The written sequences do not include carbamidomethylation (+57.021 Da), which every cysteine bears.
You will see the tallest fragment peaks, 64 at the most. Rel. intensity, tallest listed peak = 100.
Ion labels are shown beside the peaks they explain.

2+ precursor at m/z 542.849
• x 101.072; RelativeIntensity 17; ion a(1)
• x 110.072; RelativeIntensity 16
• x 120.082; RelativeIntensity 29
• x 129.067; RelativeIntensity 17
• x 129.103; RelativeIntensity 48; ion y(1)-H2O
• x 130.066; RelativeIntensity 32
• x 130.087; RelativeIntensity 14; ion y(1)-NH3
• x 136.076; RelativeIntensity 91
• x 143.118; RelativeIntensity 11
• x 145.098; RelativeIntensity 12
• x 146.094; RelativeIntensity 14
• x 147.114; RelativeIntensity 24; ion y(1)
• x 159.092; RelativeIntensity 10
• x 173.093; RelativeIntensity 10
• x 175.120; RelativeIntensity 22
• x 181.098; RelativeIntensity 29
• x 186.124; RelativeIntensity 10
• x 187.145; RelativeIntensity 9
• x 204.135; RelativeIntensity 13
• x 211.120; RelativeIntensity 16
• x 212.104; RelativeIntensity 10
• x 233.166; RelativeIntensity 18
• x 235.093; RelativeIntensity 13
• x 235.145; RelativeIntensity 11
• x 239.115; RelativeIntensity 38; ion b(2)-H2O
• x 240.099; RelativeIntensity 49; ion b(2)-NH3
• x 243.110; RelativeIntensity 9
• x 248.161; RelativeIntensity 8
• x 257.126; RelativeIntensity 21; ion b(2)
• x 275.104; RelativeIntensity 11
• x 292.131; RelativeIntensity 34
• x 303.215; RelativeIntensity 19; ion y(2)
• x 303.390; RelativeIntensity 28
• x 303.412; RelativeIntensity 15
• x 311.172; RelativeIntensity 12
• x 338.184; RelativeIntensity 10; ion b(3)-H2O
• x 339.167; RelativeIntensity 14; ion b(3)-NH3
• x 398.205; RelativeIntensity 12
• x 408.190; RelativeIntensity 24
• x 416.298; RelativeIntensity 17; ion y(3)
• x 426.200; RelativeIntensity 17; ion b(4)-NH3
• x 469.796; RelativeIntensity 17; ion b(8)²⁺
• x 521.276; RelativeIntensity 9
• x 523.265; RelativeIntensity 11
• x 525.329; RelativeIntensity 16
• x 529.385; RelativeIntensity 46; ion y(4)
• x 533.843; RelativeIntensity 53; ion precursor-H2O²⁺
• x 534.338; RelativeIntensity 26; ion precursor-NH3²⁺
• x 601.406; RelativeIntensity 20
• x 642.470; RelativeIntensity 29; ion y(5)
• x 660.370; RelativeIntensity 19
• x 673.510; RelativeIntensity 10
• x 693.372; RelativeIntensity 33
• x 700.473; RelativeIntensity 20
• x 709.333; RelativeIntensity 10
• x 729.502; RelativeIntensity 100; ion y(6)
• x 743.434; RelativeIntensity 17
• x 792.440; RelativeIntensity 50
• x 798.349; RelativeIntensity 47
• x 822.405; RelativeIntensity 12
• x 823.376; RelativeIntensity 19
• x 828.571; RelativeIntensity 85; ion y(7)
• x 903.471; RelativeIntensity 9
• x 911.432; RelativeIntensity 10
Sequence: QQVSLLIRK (prob. 99%)
Mods: none; Formula: C48H89N15O13; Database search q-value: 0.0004; Protein's organism: Drosophila melanogaster; Residues whose order the peaks leave open: none

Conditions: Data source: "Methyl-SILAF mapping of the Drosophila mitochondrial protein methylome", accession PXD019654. Sample source (organism): Drosophila melanogaster. Digestion enzyme: trypsin. How were the ions fragmented? By HCD.